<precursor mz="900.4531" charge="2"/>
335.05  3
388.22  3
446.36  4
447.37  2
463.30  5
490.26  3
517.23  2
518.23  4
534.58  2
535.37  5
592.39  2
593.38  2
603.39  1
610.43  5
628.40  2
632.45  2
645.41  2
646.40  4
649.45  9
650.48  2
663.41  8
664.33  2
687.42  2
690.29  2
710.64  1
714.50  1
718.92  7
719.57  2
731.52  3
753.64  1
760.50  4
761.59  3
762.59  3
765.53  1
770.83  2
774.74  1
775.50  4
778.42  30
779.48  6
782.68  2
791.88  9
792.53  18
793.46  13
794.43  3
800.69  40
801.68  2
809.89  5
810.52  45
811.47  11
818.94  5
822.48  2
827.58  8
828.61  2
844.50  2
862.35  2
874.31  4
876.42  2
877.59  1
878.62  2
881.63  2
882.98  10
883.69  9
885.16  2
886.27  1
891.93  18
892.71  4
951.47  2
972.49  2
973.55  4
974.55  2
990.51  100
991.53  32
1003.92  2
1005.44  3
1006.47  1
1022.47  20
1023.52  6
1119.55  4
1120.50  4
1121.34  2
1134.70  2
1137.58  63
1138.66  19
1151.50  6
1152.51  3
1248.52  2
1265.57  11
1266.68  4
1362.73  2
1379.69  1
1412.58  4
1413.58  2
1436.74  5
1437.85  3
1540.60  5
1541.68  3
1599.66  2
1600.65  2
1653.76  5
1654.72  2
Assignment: SIYGNKFPDENFQLK, 99%
Mods: none | Calculated monoisotopic mass: 1798.8890 Da | Matched intensity: 76% | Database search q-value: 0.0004 | Order not fixed by the main ion series: S1-I2, G4-K6, P8-D9
Peak annotations:
m/z 388.22: y3
m/z 517.23: b5-H2O
m/z 518.23: b5-NH3
m/z 632.45: y5-NH3
m/z 645.41: b6-H2O
m/z 646.40: b6-NH3
m/z 649.45: y5
m/z 650.48: y5 13C
m/z 663.41: b6
m/z 664.33: b6 13C
m/z 718.92: y12++
m/z 760.50: y6-H2O
m/z 778.42: y6
m/z 779.48: y6 13C
m/z 791.88: y13-H2O++ or y13-NH3++
m/z 792.53: b7-H2O
m/z 800.69: y13++
m/z 810.52: b7
m/z 811.47: b7 13C
m/z 827.58: b14++
m/z 876.42: y7-NH3
m/z 877.59: y7-NH3 13C
m/z 972.49: y8-H2O
m/z 973.55: y8-NH3
m/z 974.55: y8-NH3 13C
m/z 990.51: y8
m/z 991.53: y8 13C
m/z 1005.44: b9-NH3
m/z 1006.47: b9-NH3 13C
m/z 1022.47: b9
m/z 1023.52: b9 13C
m/z 1119.55: y9-H2O
m/z 1137.58: y9
m/z 1138.66: y9 13C
m/z 1151.50: b10
m/z 1152.51: b10 13C
m/z 1265.57: b11
m/z 1266.68: b11 13C
m/z 1412.58: b12
m/z 1413.58: b12 13C
m/z 1436.74: y12
m/z 1437.85: y12 13C
m/z 1540.60: b13
m/z 1541.68: b13 13C
m/z 1653.76: b14
m/z 1654.72: b14 13C

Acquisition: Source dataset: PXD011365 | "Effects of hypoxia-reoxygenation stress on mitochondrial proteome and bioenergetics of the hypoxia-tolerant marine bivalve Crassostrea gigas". The analysed material came from Magallana gigas. Sample conditions: material: gill mitochondria. For digestion, trypsin was used. Fragmented by CID. Expect fragment mass errors of up to 0.5 m/z.